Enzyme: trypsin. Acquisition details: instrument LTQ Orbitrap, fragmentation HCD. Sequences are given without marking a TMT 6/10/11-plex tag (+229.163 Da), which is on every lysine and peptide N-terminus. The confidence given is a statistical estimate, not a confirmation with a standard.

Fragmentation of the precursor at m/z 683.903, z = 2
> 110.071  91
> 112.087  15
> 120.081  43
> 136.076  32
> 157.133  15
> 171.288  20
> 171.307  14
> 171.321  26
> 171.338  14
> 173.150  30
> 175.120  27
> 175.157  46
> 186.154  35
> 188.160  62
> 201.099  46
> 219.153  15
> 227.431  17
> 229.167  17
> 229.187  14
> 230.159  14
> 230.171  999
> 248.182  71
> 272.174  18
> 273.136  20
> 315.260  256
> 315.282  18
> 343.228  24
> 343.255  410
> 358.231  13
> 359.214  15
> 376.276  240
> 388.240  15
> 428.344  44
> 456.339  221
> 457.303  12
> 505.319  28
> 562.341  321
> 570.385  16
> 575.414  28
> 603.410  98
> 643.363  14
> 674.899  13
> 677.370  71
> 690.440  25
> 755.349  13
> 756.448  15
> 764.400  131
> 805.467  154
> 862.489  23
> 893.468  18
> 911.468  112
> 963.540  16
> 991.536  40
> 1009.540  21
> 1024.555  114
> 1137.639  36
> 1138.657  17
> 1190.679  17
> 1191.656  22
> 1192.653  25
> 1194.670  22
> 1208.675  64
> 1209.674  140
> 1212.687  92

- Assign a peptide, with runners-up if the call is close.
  {"LLFSDGEK": "confident, 99%"}

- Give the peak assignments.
  376.276 [y1 +K] | 505.319 [y2 +E] | 562.341 [y3 +G] | 677.370 [y4 +D] | 764.400 [y5 +S] | 911.468 [y6 +F] | 1024.555 [y7 +L] | 343.255 [b1 +L] | 456.339 [b2 +L] | 603.410 [b3 +F] | 690.440 [b4 +S] | 805.467 [b5 +D] | 862.489 [b6 +G] | 991.536 [b7 +E] | 315.260 [a1] | 428.344 [a2] | 575.414 [a3] | 963.540 [a7] | 674.899 [precursor-H2O(2+)] | 120.081 [immonium F] | 230.171 [tag ion]